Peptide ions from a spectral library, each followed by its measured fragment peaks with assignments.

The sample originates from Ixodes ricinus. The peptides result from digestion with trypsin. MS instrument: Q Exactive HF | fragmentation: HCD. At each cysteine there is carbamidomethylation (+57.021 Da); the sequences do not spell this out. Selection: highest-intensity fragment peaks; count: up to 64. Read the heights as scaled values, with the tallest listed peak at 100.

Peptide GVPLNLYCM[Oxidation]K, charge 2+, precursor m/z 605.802
183.149  100.0%
129.103  53.7% = a2
780.371  50.0% = y6-CH4SO
844.371  47.6% = y6
211.144  34.6%
325.187  30.4% = int PLN
617.242  27.3% = y4
527.759  26.2% = y8++
957.454  23.4% = y7
893.452  21.0% = y7-CH4SO
553.242  18.9% = y4-CH4SO
990.511  17.9% = y8-CH4SO
307.256  17.1%
495.757  15.9% = y8-CH4SO++
730.325  15.3% = y5
390.182  14.9% = y3-CH4SO
1054.502  14.0% = y8
666.323  13.4%
454.179  13.3% = y3
294.148  12.7% = y2
228.135  9.6%
249.099  9.3%
157.097  9.0% = b2
827.350  8.2% = y6-NH3
307.299  7.8%
410.280  7.1%
120.081  6.2%
129.113  5.9%
147.113  5.8% = y1
601.343  5.7%
254.151  5.4% = b3
438.268  5.0% = int PLNL
175.118  4.4%
200.140  4.4%
407.950  4.3%
763.305  4.1%
136.075  3.9% = immonium Y
258.218  3.7%
296.859  3.7%
487.251  3.6%
462.261  3.5%
110.073  3.4%
136.458  3.2%
111.245  3.0%
159.308  3.0%
How sure: 0.99

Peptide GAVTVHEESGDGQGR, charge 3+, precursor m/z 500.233
536.227  100.0% = y10++
230.089  89.5%
307.263  65.7%
934.379  54.5% = y9
110.072  42.1% = immonium H
417.219  40.4% = y4
129.066  32.0% = b2
230.117  31.6%
676.302  31.2% = y7
685.818  30.6% = y13++
527.225  28.8% = y10-H2O++
173.128  27.6%
805.341  25.7% = y8
101.071  22.1% = a2
400.054  21.4%
1134.031  20.9%
469.870  18.6%
267.110  18.2% = int HE
1291.994  17.7%
237.135  17.3% = int VH
286.417  16.8%
713.774  16.1%
191.225  15.9%
636.779  15.7%
168.683  15.4%
589.257  15.2% = y6
120.551  14.6%
146.049  14.3%
How sure: 0.99